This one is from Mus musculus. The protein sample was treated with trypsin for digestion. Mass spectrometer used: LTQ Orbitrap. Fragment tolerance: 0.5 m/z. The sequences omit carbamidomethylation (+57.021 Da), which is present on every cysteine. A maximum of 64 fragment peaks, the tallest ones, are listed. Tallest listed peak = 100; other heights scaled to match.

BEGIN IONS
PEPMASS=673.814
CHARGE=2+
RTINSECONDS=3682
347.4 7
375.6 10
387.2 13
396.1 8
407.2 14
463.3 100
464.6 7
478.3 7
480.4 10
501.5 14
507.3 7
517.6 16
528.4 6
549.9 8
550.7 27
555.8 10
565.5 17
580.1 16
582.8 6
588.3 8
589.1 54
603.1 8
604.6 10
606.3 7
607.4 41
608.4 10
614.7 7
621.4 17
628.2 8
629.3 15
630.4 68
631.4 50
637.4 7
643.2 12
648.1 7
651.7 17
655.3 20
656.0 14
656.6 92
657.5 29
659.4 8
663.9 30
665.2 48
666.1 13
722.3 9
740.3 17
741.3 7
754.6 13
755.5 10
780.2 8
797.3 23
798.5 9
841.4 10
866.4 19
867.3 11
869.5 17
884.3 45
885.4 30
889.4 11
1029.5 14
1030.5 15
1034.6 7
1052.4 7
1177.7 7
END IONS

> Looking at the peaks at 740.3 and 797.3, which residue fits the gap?
That is a gap of 57.0, so it matches glycine (G) (residue mass 57.0).

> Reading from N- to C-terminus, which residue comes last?
Arginine, R.

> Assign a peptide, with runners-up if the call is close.
- GLFCDFGSPANR[Label:13C(6)] [99%]

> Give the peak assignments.
y(4): 463.3
y(6): 607.4
y(7): 754.6
y(8): 869.5
y(9): 1029.5
y(10)^2: 589.1
b(4): 478.3
b(6): 740.3
b(7): 797.3
b(8): 884.3
b(10): 1052.4
b(6)-18: 722.3
b(8)-18: 866.4
b(10)-18: 1034.6
precursor-18^2: 665.2
y(6)+i: 608.4
b(6)+i: 741.3
b(7)+i: 798.5
b(8)-18+i: 867.3
b(8)+i: 885.4

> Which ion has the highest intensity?
The peak at m/z 463.3 belongs to y(4), i.e. the last 4 residues (PANR), charge 1+.